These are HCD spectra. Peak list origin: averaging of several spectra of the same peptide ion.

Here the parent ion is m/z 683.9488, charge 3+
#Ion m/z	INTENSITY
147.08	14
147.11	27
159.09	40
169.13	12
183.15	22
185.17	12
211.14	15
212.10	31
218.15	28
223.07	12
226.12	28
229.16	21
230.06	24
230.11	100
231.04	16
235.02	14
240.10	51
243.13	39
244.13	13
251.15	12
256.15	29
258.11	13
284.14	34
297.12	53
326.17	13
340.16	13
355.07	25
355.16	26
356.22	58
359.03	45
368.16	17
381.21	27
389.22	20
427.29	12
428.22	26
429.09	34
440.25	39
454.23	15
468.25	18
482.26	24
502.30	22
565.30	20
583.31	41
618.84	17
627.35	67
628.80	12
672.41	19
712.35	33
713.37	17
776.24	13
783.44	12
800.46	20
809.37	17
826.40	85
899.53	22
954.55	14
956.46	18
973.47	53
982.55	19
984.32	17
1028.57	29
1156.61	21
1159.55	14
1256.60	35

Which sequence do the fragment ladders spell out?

The precursor ion at m/z 683.9488 carries charge 3+, so its neutral mass is 2048.825 Da.

y ladder (C-terminus first), start = water + proton (19.018):
y1 147.11: +128.09 = K
y2 218.15: +71.04 = A
y3 381.21: +163.06 = Y
y4 482.26: +101.05 = T
y5 583.31: +101.05 = T
y6 712.35: +129.04 = E
y7 826.40: +114.05 = N
y8 973.47: +147.07 = F
y9 1159.55: +186.08 = W
y10 1256.60: +97.05 = P
Step from the last y ion to MH+: 793.23 = a gap of unknown composition

Putting the steps together: [gap 793.23]PWFNETTYAK. This is not a full sequence.

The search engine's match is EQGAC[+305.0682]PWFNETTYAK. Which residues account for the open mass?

793.23 = EQGAC[+305.0682] (calculated 793.237)
Calculated mass 2048.824 Da; observed 2048.825 Da.

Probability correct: 99%
Fragment matches: 230.11 (a2), 826.40 (y7), 973.47 (y8), 297.12 (b3-H2O), 240.10 (b2-H2O), 583.31 (y5), 159.09 (Imm-W), 1256.60 (y10), 284.14 (int(PW)), 712.35 (y6), 256.15 (int(PW-CO)), 218.15 (y2), 147.11 (y1), 381.21 (y3), 482.26 (y4), 565.30 (y5-H2O), 368.16 (b4-H2O), 809.37 (y7-NH3), 713.37 (y6 M+1), 1159.55 (y9), 776.24 (b5-H2O), 258.11 (b2), 628.80 (y10^2)